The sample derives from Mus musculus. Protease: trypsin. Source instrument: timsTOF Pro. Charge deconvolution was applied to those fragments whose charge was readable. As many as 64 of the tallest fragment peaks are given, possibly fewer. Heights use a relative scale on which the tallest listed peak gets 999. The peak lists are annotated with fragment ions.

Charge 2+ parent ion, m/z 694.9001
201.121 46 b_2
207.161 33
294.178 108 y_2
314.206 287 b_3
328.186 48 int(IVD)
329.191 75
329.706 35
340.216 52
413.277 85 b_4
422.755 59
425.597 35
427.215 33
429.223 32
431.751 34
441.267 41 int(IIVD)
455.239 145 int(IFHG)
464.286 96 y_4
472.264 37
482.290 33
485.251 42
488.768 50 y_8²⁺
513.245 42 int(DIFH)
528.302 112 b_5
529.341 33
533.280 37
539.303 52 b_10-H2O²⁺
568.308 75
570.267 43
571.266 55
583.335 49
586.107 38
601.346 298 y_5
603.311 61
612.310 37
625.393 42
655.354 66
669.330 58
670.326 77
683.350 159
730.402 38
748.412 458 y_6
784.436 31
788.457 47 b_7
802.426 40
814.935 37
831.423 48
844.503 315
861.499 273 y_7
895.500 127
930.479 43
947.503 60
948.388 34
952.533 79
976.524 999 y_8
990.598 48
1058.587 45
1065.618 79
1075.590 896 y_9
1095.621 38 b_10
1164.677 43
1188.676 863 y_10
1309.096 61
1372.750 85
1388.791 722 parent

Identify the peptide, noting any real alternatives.
SIIVDIFHGLFK (prob. 0.99)